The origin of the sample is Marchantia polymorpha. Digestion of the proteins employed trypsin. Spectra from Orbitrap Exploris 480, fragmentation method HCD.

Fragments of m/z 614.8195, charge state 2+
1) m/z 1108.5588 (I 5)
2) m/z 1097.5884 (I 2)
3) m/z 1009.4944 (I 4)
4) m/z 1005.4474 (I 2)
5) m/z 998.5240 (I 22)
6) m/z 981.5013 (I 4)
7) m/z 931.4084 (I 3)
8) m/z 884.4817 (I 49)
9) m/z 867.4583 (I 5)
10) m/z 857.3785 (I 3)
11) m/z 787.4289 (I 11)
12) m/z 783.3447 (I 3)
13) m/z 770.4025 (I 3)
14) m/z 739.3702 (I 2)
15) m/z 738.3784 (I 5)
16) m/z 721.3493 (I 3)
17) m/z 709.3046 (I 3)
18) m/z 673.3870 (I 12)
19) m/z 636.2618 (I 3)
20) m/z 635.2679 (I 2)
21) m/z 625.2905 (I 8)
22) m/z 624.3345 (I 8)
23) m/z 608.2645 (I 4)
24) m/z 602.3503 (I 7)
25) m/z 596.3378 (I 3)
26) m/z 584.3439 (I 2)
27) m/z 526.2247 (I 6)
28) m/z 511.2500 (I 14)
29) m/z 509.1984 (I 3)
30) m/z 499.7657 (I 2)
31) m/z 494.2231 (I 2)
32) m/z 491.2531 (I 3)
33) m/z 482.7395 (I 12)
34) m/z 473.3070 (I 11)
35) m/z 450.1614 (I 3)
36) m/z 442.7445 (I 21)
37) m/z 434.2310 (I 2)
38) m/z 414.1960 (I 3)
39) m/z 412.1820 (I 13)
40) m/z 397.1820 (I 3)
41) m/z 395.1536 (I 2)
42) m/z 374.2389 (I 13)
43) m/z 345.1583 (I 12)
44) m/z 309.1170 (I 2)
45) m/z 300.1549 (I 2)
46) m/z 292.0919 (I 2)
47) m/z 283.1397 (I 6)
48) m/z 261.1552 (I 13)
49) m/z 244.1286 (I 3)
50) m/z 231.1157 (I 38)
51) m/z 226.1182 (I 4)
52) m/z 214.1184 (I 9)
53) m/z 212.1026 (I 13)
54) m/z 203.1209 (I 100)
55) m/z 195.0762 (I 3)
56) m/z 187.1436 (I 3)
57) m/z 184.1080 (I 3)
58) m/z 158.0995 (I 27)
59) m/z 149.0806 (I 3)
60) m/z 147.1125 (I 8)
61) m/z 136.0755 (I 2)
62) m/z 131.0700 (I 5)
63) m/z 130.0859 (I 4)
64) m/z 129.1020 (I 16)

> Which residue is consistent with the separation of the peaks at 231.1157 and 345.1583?
The step is 114.0426; asparagine (N) has residue mass 114.0429 and matches it.

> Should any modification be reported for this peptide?
Negative.

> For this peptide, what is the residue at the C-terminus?
The residue is lysine (K).

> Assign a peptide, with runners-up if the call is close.
MVNPNAEVLNK
Confidence in the match: 99%

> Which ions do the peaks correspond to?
[(203.1209, "a2"), (884.4817, "y8"), (231.1157, "b2"), (998.5240, "y9"), (442.7445, "y8++"), (129.1020, "y1-H2O"), (511.2500, "internal-PNAEV"), (374.2389, "y3"), (412.1820, "internal-PNAE"), (261.1552, "y2"), (212.1026, "internal-NP"), (673.3870, "y6"), (345.1583, "b3"), (787.4289, "y7"), (473.3070, "y4"), (214.1184, "internal-VN"), (147.1125, "y1"), (624.3345, "internal-PNAEVL"), (602.3503, "y5"), (283.1397, "internal-PNA"), (867.4583, "y8-NH3"), (981.5013, "y9-NH3"), (130.0859, "y1-NH3"), (244.1286, "y2-NH3"), (184.1080, "internal-NP-CO"), (414.1960, "internal-NAEV"), (491.2531, "y9-NH3++"), (770.4025, "y7-NH3"), (397.1820, "internal-NPNA"), (434.2310, "y8-NH3++"), (584.3439, "y5-H2O"), (300.1549, "internal-AEV"), (499.7657, "y9++"), (1097.5884, "y10")]

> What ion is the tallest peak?
Ion a2 is the peak at m/z 203.1209: the first 2 residues (MV), charge 1+, minus CO.